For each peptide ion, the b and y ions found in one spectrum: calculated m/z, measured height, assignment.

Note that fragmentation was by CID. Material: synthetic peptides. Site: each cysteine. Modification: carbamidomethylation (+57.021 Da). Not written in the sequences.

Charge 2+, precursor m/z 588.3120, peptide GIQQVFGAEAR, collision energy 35
171.113(8) [b2];
175.119(14) [y1];
246.156(80) [y2];
299.171(72) [b3];
325.666(1) [y6++];
375.199(181) [y3];
375.201(181) [y7++];
427.230(53) [b4];
439.230(2) [y8++];
446.236(87) [y4];
503.257(862) [y5];
503.259(862) [y9++];
526.298(586) [b5];
559.801(11) [y10++];
650.326(1000) [y6];
673.367(267) [b6];
730.388(75) [b7];
749.394(193) [y7];
801.425(147) [b8];
877.453(221) [y8];
930.468(97) [b9];
1001.505(44) [b10];
1005.511(32) [y9]

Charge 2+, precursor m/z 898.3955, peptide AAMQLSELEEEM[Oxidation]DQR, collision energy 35
274.122(2) [b3];
303.178(143) [y2];
402.181(56) [b4];
418.204(114) [y3];
515.265(204) [b5];
533.229(3) [y8++];
565.240(334) [y4];
602.297(67) [b6];
641.267(2) [y10++];
694.282(527) [y5];
731.339(249) [b7];
761.838(188) [y12++];
823.325(802) [y6];
827.358(369) [y13++];
844.423(443) [b8];
862.877(23) [y14++];
952.368(1000) [y7];
973.466(450) [b9];
1065.452(813) [y8];
1102.509(358) [b10];
1194.494(368) [y9];
1231.551(246) [b11];
1281.526(915) [y10];
1378.587(192) [b12];
1394.610(278) [y11];
1493.613(122) [b13];
1522.669(22) [y12];
1621.672(152) [b14];
1653.709(2) [y13]

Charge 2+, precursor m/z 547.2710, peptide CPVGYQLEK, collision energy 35
258.091(143) [b2];
259.153(13) [y4++];
276.155(70) [y2];
357.159(516) [b3];
369.195(6) [y6++];
389.239(93) [y3];
414.181(68) [b4];
418.729(142) [y7++];
467.256(237) [y8++];
517.298(252) [y4];
577.244(46) [b5];
680.361(219) [y5];
705.302(59) [b6];
737.383(1000) [y6];
818.387(77) [b7];
836.451(422) [y7];
933.504(61) [y8];
947.429(119) [b8]

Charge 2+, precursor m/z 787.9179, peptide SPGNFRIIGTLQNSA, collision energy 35
242.114(31) [b3];
291.130(31) [y3];
356.156(44) [b4];
419.188(73) [y4];
443.251(44) [b8++];
503.225(28) [b5];
522.285(25) [b10++];
532.273(153) [y5];
578.827(50) [b11++];
610.343(70) [y11++];
633.320(87) [y6];
642.857(224) [b12++];
659.326(113) [b6];
667.365(44) [y12++];
690.342(405) [y7];
743.394(935) [b14++];
744.402(196) [y14++];
772.410(367) [b7];
803.426(120) [y8];
885.494(1000) [b8];
916.510(81) [y9];
942.516(144) [b9];
1043.563(367) [b10];
1072.611(77) [y10];
1156.647(408) [b11];
1219.679(35) [y11];
1284.706(229) [b12];
1333.722(5) [y12];
1390.744(21) [y13];
1398.749(7) [b13];
1487.797(6) [y14]

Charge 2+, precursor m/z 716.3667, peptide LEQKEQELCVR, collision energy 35
243.134(59) [b2];
274.187(48) [y2];
338.676(3) [y5++];
371.193(97) [b3];
378.698(2) [b6++];
402.705(3) [y6++];
434.218(297) [y3];
499.287(70) [b4];
531.274(181) [y8++];
547.302(355) [y4];
579.777(1) [b9++];
595.303(514) [y9++];
628.330(217) [b5];
629.311(63) [b10++];
659.825(135) [y10++];
676.345(312) [y5];
756.389(81) [b6];
804.403(558) [y6];
885.431(128) [b7];
933.446(1000) [y7];
998.515(124) [b8];
1061.541(293) [y8];
1158.546(38) [b9];
1189.599(82) [y9];
1257.614(62) [b10];
1318.642(5) [y10]

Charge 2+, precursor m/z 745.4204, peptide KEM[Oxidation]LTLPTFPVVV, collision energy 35
217.155(14) [y2];
258.145(3) [b2];
316.223(11) [y3];
405.180(5) [b3];
413.276(186) [y4];
415.228(9) [b7++];
518.264(33) [b4];
539.286(22) [b9++];
560.344(42) [y5];
587.812(122) [b10++];
619.312(68) [b5];
637.347(297) [b11++];
661.392(24) [y6];
686.881(1000) [b12++];
732.396(329) [b6];
758.445(189) [y7];
829.449(27) [b7];
871.529(60) [y8];
930.496(56) [b8];
972.576(21) [y9];
1077.565(416) [b9];
1085.661(7) [y10];
1174.618(5) [b10];
1232.696(6) [y11];
1273.686(98) [b11];
1361.739(8) [y12];
1372.755(7) [b12]

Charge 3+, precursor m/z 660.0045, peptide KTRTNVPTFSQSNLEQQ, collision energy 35
230.150(1) [b2];
244.153(10) [b4++];
275.135(41) [y2];
301.174(2) [b5++];
350.709(184) [b6++];
386.251(23) [b3];
399.235(11) [b7++];
404.178(15) [y3];
449.759(29) [b8++];
487.299(5) [b4];
517.262(10) [y4];
523.293(122) [b9++];
566.809(39) [b10++];
601.342(18) [b5];
630.838(104) [b11++];
631.305(104) [y5];
674.354(19) [b12++];
700.410(22) [b6];
718.337(21) [y6];
731.376(70) [b13++];
787.918(233) [b14++];
797.463(5) [b7];
846.395(12) [y7];
852.439(728) [b15++];
898.510(8) [b8];
916.469(1000) [b16++];
925.456(15) [y16++];
933.427(45) [y8];
1045.579(4) [b9];
1080.496(15) [y9];
1132.611(2) [b10];
1181.543(8) [y10];
1260.670(7) [b11];
1278.596(67) [y11];
1377.664(1) [y12]

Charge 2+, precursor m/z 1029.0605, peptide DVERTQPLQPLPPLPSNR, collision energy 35
289.162(2) [y2];
344.145(12) [b3];
376.194(21) [y3];
473.247(182) [y4];
500.246(96) [b4];
534.278(10) [b9++];
582.804(25) [b10++];
586.331(39) [y5];
601.294(75) [b5];
616.362(18) [y11++];
639.346(11) [b11++];
683.383(72) [y6];
728.917(50) [y13++];
729.353(247) [b6];
736.399(9) [b13++];
779.441(37) [y14++];
780.436(1000) [y7];
792.941(13) [b14++];
826.405(63) [b7];
841.467(49) [b15++];
893.520(65) [y8];
939.489(185) [b8];
990.573(789) [y9];
1067.548(375) [b9];
1118.632(130) [y10];
1164.601(41) [b10];
1231.716(69) [y11];
1277.685(873) [b11];
1328.769(778) [y12];
1374.738(51) [b12];
1456.827(116) [y13];
1471.790(18) [b13];
1557.875(307) [y14];
1584.874(302) [b14];
1681.927(9) [b15];
1768.959(46) [b16];
1883.002(163) [b17]

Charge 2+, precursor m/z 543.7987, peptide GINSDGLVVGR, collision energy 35
171.113(88) [b2];
175.119(62) [y1];
232.140(716) [y2];
272.184(1) [y5++];
285.156(123) [b3];
331.209(1000) [y3];
358.208(4) [y7++];
372.188(142) [b4];
401.725(4) [y8++];
430.277(897) [y4];
458.746(875) [y9++];
487.215(458) [b5];
543.361(4) [y5];
600.383(633) [y6];
657.320(402) [b7];
715.410(329) [y7];
756.389(465) [b8];
802.442(360) [y8];
855.457(604) [b9];
912.479(65) [b10];
916.485(528) [y9]

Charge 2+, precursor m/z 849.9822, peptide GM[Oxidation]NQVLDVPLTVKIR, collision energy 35
288.203(30) [y2];
319.107(13) [b3];
413.779(7) [y7++];
416.298(133) [y3];
447.166(100) [b4];
463.313(41) [y8++];
515.366(74) [y4];
546.234(96) [b5];
577.369(10) [y10++];
616.414(57) [y5];
659.318(88) [b6];
690.932(31) [y12++];
706.384(26) [b13++];
729.498(57) [y6];
747.954(175) [y13++];
774.345(190) [b7];
826.551(1000) [y7];
873.413(158) [b8];
925.619(700) [y8];
970.466(10) [b9];
1040.646(436) [y9];
1083.550(14) [b10];
1153.730(629) [y10];
1184.598(29) [b11];
1252.799(189) [y11];
1283.666(55) [b12];
1380.857(18) [y12];
1411.761(17) [b13];
1494.900(19) [y13];
1524.845(20) [b14]